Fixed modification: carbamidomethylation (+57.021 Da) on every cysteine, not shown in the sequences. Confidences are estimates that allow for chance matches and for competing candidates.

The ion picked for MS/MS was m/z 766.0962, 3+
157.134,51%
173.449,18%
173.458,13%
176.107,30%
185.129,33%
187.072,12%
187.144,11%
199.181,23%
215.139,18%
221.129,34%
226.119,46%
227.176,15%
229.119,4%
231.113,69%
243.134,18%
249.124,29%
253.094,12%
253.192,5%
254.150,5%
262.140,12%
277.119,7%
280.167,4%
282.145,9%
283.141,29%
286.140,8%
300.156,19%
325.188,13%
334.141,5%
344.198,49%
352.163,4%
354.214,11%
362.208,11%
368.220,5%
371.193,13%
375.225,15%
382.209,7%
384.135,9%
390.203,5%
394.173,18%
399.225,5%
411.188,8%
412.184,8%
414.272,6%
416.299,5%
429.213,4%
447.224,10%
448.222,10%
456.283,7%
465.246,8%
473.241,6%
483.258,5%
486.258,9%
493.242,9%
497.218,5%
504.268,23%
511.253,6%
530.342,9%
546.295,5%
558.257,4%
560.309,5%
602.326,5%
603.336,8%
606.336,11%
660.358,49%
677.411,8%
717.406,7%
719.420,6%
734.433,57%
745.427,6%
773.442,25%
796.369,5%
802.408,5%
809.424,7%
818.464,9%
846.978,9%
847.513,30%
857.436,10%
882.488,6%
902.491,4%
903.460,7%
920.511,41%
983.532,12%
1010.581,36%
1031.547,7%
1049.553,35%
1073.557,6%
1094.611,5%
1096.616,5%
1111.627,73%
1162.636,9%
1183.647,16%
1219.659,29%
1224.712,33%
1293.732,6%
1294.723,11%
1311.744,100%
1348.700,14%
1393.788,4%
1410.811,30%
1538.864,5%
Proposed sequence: FTLLEGPQVSITYLGFNLRK
Estimated confidence: 0.99
Modified residues: none; Formula: C108H170N26O29; Monoisotopic mass: 2295.2627 Da; Mass error: +1.8 ppm; Share of listed intensity explained: 45%; Source protein: ABC transporter, substrate-binding protein, family 5 (oppA3, D5RBV3); Species: Fusobacterium nucleatum; Neutral mass: 2295.267 Da
Peak identities: 221.129 a2, 231.113 b2-H2O, 249.124 b2, 282.145 internal LEG-H2O, 283.141 internal GPQ, 300.156 internal LEG, 325.188 internal PQV, 344.198 b3-H2O, 362.208 b3, 382.209 internal GPQV, 412.184 internal EGPQ, 416.299 y3, 530.342 y4, 677.411 y5, 717.406 y6-NH3, 734.433 y6, 818.464 y14++, 846.978 y15++, 847.513 y7, 902.491 y16-H2O++, 1010.581 y8, 1094.611 y9-NH3, 1111.627 y9, 1224.712 y10, 1293.732 y11-H2O, 1294.723 y11-NH3, 1311.744 y11, 1393.788 y12-NH3, 1410.811 y12, 1538.864 y13

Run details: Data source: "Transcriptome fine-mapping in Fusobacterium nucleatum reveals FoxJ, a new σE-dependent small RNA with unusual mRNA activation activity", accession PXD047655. The biological source of the sample is Fusobacterium nucleatum subsp. nucleatum ATCC 23726. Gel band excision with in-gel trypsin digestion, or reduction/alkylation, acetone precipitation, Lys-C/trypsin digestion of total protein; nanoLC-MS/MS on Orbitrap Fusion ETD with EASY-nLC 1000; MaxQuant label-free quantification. Experimental condition: strain: ATCC 23726; material: cells; genome: NZ_CP028109.1. Protease: trypsin. Instrument and fragmentation method: Orbitrap Fusion, HCD.